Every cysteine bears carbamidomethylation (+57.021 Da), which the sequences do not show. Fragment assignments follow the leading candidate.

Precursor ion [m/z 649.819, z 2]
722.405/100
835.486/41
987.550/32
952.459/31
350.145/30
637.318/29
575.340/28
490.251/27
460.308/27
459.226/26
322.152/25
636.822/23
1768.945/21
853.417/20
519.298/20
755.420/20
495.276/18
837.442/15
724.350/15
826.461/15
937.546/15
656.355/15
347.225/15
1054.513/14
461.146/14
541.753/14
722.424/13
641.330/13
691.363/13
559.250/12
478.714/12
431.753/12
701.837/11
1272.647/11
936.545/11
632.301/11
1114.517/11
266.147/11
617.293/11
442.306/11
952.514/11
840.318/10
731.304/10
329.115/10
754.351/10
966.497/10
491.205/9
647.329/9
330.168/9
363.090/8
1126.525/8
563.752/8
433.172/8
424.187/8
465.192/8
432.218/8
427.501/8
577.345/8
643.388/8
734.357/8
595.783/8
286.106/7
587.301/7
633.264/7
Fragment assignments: 722.405 = y6, 835.486 = y7, 575.340 = y5, 460.308 = y4, 347.225 = y3, 936.545 = y8, 442.306 = y4-H2O, 363.090 = b3
Likeliest peptide: SDCTLFDLTVK
Conf.: 0.99
Formula: C56H91N13O20S | Matched intensity: 24% | Bond coverage: 6 of 10 | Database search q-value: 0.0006 | Precursor neutral mass: 1297.623 Da | Order not fixed by the main ion series: S1-C3, T9-K11

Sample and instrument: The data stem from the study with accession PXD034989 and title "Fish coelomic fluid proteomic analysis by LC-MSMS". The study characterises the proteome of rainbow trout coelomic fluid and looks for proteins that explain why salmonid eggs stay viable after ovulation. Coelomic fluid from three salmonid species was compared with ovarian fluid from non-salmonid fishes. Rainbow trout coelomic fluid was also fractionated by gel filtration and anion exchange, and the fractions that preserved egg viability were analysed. Digestion protease: trypsin. Data acquired on timsTOF Pro.